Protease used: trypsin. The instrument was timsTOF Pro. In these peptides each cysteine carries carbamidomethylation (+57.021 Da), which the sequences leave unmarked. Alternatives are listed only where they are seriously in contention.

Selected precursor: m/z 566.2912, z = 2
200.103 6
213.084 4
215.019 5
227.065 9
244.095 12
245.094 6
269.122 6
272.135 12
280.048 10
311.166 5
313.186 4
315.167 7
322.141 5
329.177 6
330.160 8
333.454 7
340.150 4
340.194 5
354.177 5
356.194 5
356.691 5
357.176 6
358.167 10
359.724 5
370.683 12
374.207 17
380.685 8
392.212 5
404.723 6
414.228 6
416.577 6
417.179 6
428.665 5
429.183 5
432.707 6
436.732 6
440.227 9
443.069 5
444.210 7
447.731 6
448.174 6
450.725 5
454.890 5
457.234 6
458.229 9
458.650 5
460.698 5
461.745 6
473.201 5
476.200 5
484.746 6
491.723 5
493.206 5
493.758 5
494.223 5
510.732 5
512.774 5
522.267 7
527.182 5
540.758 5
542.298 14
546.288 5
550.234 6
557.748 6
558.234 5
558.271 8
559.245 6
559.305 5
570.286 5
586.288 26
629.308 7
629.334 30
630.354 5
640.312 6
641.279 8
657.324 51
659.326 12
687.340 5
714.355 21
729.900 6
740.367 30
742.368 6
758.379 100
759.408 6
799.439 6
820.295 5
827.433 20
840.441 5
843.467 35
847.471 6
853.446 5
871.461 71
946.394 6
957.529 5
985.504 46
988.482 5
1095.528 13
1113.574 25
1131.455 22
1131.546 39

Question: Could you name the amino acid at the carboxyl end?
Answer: Glutamine [Q].

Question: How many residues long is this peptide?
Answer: It contains 10 residues.

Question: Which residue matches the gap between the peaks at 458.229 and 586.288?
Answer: Spacing 128.059 -> glutamine (Q), residue mass 128.059.

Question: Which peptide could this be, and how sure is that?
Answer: DRVSQATLNQ
Reliability: 99%

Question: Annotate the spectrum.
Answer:
m/z 374.207: y(3)
m/z 546.288: y(5)
m/z 272.135: b(2)
m/z 458.229: b(4)
m/z 586.288: b(5)
m/z 657.324: b(6)
m/z 758.379: b(7)
m/z 871.461: b(8)
m/z 985.504: b(9)
m/z 244.095: y(2)-NH3
m/z 356.194: y(3)-H2O
m/z 357.176: y(3)-NH3
m/z 457.234: y(4)-H2O
m/z 354.177: b(3)-NH3
m/z 440.227: b(4)-H2O
m/z 640.312: b(6)-NH3
m/z 740.367: b(7)-H2O
m/z 370.683: b(7)-H2O(2+)
m/z 853.446: b(8)-H2O
m/z 484.746: b(9)-NH3(2+)
m/z 629.334: a(6)
m/z 843.467: a(8)
m/z 200.103: int. QA
m/z 315.167: int. VSQ

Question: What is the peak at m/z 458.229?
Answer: m/z 458.229 is b(4): the first 4 residues (DRVS), charge 1+.